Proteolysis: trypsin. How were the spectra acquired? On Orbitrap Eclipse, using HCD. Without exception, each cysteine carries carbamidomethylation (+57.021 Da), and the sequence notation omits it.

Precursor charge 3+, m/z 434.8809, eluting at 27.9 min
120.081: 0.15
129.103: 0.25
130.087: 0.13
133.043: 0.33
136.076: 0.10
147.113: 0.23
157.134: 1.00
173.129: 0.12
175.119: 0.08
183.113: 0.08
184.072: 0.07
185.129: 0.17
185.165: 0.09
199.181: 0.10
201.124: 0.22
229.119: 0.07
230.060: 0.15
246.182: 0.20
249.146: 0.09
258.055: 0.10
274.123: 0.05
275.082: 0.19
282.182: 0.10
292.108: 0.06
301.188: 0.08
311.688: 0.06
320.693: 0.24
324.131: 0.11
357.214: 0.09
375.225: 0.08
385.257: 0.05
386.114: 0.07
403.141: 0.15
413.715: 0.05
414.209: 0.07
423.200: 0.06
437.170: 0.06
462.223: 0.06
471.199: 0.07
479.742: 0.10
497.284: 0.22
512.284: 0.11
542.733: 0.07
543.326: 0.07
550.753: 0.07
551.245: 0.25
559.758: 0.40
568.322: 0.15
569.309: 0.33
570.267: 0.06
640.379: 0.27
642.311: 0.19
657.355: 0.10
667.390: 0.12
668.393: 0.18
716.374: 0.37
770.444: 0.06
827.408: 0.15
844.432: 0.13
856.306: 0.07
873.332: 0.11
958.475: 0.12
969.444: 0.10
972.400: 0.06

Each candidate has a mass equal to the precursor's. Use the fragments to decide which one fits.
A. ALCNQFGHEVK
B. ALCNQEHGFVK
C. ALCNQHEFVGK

Option A: ALCNQFGHEVK.

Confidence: secure, 99%
Labelled peaks:
147.113	y1
246.182	y2
375.225	y3
512.284	y4
569.309	y5
716.374	y6
844.432	y7
958.475	y8
479.742	y8 2+
559.758	y9 2+
185.129	b2
129.103	y1-H2O
130.087	y1-NH3
357.214	y3-H2O
827.408	y7-NH3
413.715	y7-H2O 2+
414.209	y7-NH3 2+
550.753	y9-H2O 2+
551.245	y9-NH3 2+
157.134	a2
201.124	internal EV-CO
229.119	internal EV
274.123	internal LC
275.082	internal CN
324.131	internal GHE
403.141	internal CNQ
423.200	internal GHEV
471.199	internal FGHE
120.081	Imm-F
133.043	Imm-C(cam)